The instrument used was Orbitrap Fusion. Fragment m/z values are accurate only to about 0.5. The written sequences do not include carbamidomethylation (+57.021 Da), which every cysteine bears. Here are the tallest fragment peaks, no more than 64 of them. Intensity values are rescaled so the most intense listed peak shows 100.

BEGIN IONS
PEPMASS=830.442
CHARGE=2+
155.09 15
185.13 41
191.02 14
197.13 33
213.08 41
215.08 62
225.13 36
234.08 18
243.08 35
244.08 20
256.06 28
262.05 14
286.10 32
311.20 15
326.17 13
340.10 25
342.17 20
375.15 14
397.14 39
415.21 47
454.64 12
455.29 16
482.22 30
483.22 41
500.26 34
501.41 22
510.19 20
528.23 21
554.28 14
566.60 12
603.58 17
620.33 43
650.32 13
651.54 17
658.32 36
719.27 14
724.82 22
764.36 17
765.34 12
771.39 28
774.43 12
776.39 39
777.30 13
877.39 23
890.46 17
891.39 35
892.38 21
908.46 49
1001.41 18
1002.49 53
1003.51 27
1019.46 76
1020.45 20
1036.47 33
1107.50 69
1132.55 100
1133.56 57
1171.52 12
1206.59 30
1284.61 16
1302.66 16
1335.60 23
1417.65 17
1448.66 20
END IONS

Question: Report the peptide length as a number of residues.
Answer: 15 amino acid residues.

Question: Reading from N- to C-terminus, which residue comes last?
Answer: Lysine (K)

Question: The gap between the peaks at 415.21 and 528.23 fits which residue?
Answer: The distance between the peaks is 113.02, which fits the residue mass of leucine or isoleucine (L/I), 113.08.

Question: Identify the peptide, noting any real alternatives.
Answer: ELDGIIQDGVHNITK(+8)
Match probability: 0.99

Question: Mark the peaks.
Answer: 155.09 y1; 215.08 a2; 225.13 b2-H2O; 243.08 b2; 256.06 y2; 340.10 b3-H2O; 397.14 b4-H2O; 415.21 b4; 483.22 y4; 500.26 a5; 510.19 b5-H2O; 528.23 b5; 620.33 y5; 719.27 y6; 776.39 y7; 777.30 y7 13C; 891.39 y8; 892.38 y8 13C; 1001.41 y9-H2O; 1002.49 y9-NH3; 1003.51 y9-NH3 13C; 1019.46 y9; 1020.45 y9 13C; 1132.55 y10; 1133.56 y10 13C; 1284.61 y12-H2O; 1302.66 y12; 1417.65 y13

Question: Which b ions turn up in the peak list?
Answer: b2, b4 and b5.